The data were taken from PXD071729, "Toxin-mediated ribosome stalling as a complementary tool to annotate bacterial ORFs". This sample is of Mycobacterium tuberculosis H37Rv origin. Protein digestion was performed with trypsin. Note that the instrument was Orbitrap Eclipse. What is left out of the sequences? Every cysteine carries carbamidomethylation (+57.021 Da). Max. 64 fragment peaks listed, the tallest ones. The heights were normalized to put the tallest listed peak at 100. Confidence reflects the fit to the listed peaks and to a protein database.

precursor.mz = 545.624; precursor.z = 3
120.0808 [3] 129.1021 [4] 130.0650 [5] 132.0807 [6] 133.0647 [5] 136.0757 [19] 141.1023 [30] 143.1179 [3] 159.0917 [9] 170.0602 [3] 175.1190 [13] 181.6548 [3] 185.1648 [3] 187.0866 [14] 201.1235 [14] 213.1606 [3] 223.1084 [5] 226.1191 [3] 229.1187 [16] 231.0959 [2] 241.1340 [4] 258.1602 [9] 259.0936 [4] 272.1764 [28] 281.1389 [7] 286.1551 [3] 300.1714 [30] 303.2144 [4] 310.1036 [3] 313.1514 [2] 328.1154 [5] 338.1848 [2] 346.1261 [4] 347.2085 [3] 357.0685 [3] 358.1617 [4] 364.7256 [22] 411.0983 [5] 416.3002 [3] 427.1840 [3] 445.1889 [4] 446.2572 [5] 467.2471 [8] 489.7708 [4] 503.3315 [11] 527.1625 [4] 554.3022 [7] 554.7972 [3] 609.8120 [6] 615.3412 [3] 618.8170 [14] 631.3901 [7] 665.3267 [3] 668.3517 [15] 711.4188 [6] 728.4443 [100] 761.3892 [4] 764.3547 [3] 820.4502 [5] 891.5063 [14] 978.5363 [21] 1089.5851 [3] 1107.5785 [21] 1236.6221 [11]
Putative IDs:
#1 LWVEESYPQSLKR: 0.99
Modifications: none
Molecular formula: C75H115N19O22
Calculated mass: 1633.8464 Da
Explained intensity: 73%
Bonds covered: 12 of 12
Organism: Mycobacterium tuberculosis
Measured neutral mass: 1633.850 Da
Order not fixed by the main ion series: none
Assigned peaks: 728.4443 -> y6 | 300.1714 -> b2 | 272.1764 -> a2 | 364.7256 -> y6(2+) | 978.5363 -> y8 | 1107.5785 -> y9 | 136.0757 -> immonium Y | 229.1187 -> int VE | 668.3517 -> y11(2+) | 618.8170 -> y10(2+) | 891.5063 -> y7 | 201.1235 -> int SL | 175.1190 -> y1 | 503.3315 -> y4 | 1236.6221 -> y10 | 159.0917 -> immonium W | 258.1602 -> int WV-28 | 631.3901 -> y5 | 609.8120 -> y10-18(2+) | 711.4188 -> y6-17 | 328.1154 -> int EES-18 | 446.2572 -> y7(2+) | 259.0936 -> int EE | 346.1261 -> int EES | 358.1617 -> int VEE | 303.2144 -> y2 | 761.3892 -> y12(2+) | 489.7708 -> y8(2+) | 286.1551 -> int WV | 226.1191 -> int PQ | 416.3002 -> y3 | 313.1514 -> int PQS | 231.0959 -> int EE-28